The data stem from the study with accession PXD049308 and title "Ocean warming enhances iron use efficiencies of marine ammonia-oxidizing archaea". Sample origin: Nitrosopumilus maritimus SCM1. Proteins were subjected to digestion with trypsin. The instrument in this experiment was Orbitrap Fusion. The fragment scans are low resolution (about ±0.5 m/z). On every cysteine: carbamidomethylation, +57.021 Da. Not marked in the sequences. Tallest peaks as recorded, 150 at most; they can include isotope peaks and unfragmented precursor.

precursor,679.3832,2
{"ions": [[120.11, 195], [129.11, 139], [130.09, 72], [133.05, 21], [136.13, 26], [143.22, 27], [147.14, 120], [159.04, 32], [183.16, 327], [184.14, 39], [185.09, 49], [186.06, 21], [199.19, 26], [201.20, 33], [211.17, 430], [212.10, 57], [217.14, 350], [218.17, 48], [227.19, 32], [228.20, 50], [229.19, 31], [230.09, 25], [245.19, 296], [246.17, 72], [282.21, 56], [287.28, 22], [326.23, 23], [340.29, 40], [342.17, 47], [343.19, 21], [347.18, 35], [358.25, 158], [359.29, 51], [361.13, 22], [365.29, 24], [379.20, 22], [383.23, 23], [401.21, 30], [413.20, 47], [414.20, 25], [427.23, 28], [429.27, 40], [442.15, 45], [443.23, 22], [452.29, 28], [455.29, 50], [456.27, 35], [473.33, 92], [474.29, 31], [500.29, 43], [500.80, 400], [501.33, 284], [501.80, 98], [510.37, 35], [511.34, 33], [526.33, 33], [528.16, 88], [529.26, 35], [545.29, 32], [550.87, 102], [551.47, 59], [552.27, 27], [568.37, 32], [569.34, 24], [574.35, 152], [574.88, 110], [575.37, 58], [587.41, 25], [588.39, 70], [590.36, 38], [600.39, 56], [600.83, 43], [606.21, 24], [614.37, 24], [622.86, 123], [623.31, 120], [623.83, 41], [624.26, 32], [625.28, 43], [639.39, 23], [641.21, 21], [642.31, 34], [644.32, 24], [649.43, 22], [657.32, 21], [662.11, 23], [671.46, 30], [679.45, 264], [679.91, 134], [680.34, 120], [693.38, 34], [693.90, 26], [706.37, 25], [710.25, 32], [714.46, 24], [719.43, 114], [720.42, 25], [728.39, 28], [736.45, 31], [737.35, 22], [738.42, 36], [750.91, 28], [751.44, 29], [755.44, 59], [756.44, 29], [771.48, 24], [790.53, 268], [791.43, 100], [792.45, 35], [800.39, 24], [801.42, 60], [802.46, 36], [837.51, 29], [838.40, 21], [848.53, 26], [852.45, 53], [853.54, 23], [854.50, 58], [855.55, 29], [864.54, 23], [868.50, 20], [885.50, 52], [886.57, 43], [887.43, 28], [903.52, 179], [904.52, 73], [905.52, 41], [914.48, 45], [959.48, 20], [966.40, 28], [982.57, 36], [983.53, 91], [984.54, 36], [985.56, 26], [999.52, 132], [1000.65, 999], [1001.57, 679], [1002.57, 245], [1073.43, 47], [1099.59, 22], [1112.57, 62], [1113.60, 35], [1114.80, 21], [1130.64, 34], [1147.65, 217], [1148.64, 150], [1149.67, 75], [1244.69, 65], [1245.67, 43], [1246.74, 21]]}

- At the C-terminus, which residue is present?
  Lysine, i.e. K.

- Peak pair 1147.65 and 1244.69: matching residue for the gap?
  A residue mass of 97.05, that of proline (P), matches the observed gap of 97.04.

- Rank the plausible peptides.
  IPFPLAMDNLVK
Estimated confidence: 99%
Runners-up: none

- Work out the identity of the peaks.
  120.11 (imm. F) | 129.11 (y1-H2O) | 147.14 (y1) | 183.16 (a2) | 211.17 (b2) | 228.20 (y2-H2O) | 340.29 (b3-H2O) | 358.25 (b3) | 473.33 (y4) | 474.29 (y4 isotope) | 500.80 (y9++) | 568.37 (b5) | 574.35 (y10++) | 588.39 (y5) | 622.86 (y11++) | 639.39 (b6) | 719.43 (y6) | 720.42 (y6 isotope) | 790.53 (y7) | 791.43 (y7 isotope) | 903.52 (y8) | 904.52 (y8 isotope) | 983.53 (y9-NH3) | 984.54 (y9-NH3 isotope) | 999.52 (b9) | 1000.65 (y9) | 1001.57 (y9 isotope) | 1112.57 (b10) | 1113.60 (b10 isotope) | 1130.64 (y10-NH3) | 1147.65 (y10) | 1148.64 (y10 isotope) | 1244.69 (y11) | 1245.67 (y11 isotope)